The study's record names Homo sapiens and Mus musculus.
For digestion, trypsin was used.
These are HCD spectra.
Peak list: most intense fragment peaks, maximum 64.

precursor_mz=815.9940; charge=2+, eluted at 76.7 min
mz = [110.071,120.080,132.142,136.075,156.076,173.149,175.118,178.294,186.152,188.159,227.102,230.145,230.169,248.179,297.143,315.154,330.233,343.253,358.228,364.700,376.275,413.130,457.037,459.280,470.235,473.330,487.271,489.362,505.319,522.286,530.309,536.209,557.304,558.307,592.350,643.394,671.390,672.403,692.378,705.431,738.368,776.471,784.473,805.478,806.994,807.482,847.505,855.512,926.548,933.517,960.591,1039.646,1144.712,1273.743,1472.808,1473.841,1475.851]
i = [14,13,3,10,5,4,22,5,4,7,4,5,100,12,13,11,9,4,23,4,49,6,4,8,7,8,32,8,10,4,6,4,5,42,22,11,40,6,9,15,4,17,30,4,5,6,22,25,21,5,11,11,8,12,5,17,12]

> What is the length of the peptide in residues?
11 residues.

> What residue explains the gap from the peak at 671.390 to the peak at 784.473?
Difference 113.083, in line with leucine or isoleucine (L/I) (residue mass 113.084).

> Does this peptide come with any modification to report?
Yes. Present: a TMT 6/10/11-plex tag on the N-terminus and a TMT 6/10/11-plex tag on K11.

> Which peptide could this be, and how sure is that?
  [TMT6plex]-QEALLAAISEK[TMT6plex] (prob. 99%)

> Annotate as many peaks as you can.
whole tag at 230.169, a_1+ at 330.233, b_1+ at 358.228, y_1+ at 376.275, a_2+ at 459.280, b_2+ at 487.271, y_2+ at 505.319, a_3+ at 530.309, b_3+ at 558.307, y_3+ at 592.350, a_4+ at 643.394, b_4+ at 671.390, y_4+ at 705.431, y_5+ at 776.471, b_5+ at 784.473, p-H2O++ at 806.994, p-NH3++ at 807.482, y_6+ at 847.505, b_6+ at 855.512, b_7+ at 926.548, y_7+ at 960.591, y_9+ at 1144.712, y_10+ at 1273.743

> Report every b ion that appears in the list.
b1, b2, b3, b4, b5, b6 and b7.

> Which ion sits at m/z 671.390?
m/z 671.390: b_4+, the first 4 residues (QEAL), charge 1+.

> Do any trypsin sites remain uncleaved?
Zero missed sites.